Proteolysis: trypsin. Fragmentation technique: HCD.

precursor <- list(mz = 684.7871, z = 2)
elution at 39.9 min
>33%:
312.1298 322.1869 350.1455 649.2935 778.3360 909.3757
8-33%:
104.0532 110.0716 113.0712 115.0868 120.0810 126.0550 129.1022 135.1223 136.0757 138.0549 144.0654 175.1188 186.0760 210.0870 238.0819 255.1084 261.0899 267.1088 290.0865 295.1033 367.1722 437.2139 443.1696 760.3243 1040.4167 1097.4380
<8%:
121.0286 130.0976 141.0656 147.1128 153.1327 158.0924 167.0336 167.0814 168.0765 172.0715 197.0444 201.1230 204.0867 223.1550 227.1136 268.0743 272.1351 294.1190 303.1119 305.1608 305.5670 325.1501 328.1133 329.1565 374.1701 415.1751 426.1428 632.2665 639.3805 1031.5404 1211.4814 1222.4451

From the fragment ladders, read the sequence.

In neutral form, the 2+ precursor at m/z 684.7871 has a mass of 1367.560 Da.

Start at 19.018 (water plus a proton) and follow the y series from the C-terminus:
y1 175.1188: +156.1010 = R
y2 322.1869: +147.0681 = F
y3 437.2139: +115.0270 = D
y5 649.2935: +212.0796 = maybe D + P; order not shown
y6 778.3360: +129.0425 = E
y7 909.3757: +131.0397 = M
y8 1040.4167: +131.0410 = M
y9 1097.4380: +57.0213 = G
y10 1211.4814: +114.0434 = N
From: last y ion; to: whole peptide (MH+); difference: 157.09 = R(+0.98)

b fragments, read from the N-terminus, starting with one proton (1.007):
b2 272.1351: +271.1278 = maybe D + R; order not shown
b3 329.1565: +57.0214 = G

The steps fix R[Deamidated]NGMME[gap 212.0796]DFR, where a mass stands for residues that they leave open.

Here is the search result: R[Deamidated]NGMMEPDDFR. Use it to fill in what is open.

Gap 212.0796 -> PD (212.080)
Calculated mass 1367.560 Da; observed 1367.560 Da.

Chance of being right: 0.90
Labelled peaks: 175.1188 [y1] | 322.1869 [y2] | 437.2139 [y3] | 649.2935 [y5] | 325.1501 [y5++] | 778.3360 [y6] | 909.3757 [y7] | 1040.4167 [y8] | 1097.4380 [y9] | 1211.4814 [y10] | 272.1351 [b2] | 329.1565 [b3] | 158.0924 [y1-NH3] | 305.1608 [y2-NH3] | 632.2665 [y5-NH3] | 760.3243 [y6-H2O] | 255.1084 [b2-NH3] | 312.1298 [b3-NH3] | 443.1696 [b4-NH3] | 130.0976 [a1] | 172.0715 [NG internal] | 261.0899 [ME internal] | 303.1119 [NGM internal] | 328.1133 [PDD internal] | 104.0532 [Imm-M] | 120.0810 [Imm-F]